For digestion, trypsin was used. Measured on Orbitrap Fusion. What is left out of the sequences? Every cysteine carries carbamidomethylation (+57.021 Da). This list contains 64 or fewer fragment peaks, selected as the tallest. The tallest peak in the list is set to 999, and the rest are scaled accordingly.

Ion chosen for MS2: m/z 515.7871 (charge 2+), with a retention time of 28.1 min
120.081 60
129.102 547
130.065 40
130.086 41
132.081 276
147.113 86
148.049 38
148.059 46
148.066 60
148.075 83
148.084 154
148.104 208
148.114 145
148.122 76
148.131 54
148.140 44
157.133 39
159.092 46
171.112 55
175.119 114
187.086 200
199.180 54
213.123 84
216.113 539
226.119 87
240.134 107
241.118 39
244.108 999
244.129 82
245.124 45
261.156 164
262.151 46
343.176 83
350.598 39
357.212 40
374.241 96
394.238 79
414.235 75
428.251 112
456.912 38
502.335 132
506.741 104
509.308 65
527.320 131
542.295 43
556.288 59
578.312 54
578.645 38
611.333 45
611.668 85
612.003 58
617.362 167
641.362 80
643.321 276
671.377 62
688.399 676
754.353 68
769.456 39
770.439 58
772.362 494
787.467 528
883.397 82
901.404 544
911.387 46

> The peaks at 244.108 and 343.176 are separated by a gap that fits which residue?
The difference is 99.068, which corresponds to valine (V), residue mass 99.068.

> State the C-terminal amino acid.
K, that is, lysine.

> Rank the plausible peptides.
GWVADKLNK (0.99)

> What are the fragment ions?
147.113,y1
261.156,y2
374.241,y3
502.335,y4
617.362,y5
688.399,y6
787.467,y7
394.238,y7^2+
244.108,b2
343.176,b3
129.102,y1-18
130.086,y1-17
244.129,y2-17
357.212,y3-17
671.377,y6-17
769.456,y7-18
770.439,y7-17
216.113,a2
171.112,int VA
414.235,int VADK
428.251,int ADKL
159.092,imm. W

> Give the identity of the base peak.
It is b2 at m/z 244.108: the first 2 residues (GW), charge 1+.